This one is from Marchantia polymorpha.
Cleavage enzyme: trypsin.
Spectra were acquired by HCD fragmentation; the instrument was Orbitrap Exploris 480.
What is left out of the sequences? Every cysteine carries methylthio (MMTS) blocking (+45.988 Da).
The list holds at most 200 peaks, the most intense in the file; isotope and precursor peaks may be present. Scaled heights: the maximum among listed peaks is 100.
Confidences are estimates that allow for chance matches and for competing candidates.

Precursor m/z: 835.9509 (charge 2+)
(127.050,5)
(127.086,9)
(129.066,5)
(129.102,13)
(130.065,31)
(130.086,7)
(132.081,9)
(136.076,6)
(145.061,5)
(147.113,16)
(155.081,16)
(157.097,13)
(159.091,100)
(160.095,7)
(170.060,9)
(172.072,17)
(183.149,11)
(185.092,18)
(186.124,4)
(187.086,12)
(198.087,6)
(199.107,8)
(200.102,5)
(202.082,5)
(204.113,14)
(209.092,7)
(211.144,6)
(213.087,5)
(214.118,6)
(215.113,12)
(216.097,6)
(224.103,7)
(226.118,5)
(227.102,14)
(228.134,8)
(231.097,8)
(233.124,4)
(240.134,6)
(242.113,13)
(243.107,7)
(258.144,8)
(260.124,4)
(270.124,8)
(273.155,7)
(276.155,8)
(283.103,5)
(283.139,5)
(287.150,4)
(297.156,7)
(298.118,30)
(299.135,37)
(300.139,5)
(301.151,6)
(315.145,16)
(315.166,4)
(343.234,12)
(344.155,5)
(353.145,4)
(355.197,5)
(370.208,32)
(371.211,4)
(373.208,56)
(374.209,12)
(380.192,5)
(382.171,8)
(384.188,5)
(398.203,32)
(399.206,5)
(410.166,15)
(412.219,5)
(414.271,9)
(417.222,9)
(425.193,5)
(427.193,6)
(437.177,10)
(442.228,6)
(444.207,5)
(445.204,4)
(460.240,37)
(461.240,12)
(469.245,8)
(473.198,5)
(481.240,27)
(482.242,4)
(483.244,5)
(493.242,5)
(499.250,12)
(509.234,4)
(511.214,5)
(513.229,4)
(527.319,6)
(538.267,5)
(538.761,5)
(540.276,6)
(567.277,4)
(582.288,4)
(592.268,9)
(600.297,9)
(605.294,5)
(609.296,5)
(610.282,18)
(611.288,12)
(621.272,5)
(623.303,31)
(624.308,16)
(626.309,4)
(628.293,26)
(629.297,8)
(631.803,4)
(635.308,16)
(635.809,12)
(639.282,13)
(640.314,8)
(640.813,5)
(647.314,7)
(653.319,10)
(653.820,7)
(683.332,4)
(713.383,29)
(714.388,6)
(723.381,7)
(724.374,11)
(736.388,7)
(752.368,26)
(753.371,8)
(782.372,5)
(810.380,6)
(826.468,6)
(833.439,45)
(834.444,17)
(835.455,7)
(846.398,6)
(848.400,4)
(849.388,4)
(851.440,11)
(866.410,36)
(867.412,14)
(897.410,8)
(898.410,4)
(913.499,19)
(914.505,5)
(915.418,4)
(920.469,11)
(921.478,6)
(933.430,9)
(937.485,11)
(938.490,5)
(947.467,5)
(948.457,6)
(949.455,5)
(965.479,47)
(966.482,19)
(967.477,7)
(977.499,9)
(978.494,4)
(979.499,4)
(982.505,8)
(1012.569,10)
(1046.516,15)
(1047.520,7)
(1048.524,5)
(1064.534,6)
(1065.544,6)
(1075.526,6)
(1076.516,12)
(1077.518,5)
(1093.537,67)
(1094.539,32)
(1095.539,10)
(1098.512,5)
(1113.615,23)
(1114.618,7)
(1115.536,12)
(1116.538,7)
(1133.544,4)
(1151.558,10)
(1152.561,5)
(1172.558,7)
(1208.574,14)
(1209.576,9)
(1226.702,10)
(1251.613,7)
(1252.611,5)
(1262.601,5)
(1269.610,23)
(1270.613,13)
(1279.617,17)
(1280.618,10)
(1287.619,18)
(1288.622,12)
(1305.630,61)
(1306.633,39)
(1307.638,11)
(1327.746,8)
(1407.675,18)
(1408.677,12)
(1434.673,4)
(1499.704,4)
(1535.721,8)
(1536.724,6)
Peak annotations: 127.050 -> b2-H2O, 129.102 -> y1-H2O, 130.086 -> y1-NH3, 145.061 -> b2, 147.113 -> y1, 198.087 -> b3-H2O, 216.097 -> b3, 343.234 -> y3, 344.155 -> b4, 414.271 -> y4, 427.193 -> b5-H2O, 445.204 -> b5, 540.276 -> b6-H2O, 713.383 -> y7, 714.388 -> y7+i, 826.468 -> y8, 913.499 -> y9, 914.505 -> y9+i, 1012.569 -> y10, 1113.615 -> y11, 1114.618 -> y11+i, 1226.702 -> y12, 1327.746 -> y13
Ranked matches:
#1 SGAQTLTVSLPSDAPVK: 0.90
Modifications: none | Molecular formula: C72H123N19O26 | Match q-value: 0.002 | Source protein: Ubiquitin-like domain-containing protein (AXG93_285s1340, A0A176VS16) | Position in protein: 18-34 | Protein's organism: Marchantia polymorpha | Observed mass: 1669.887 Da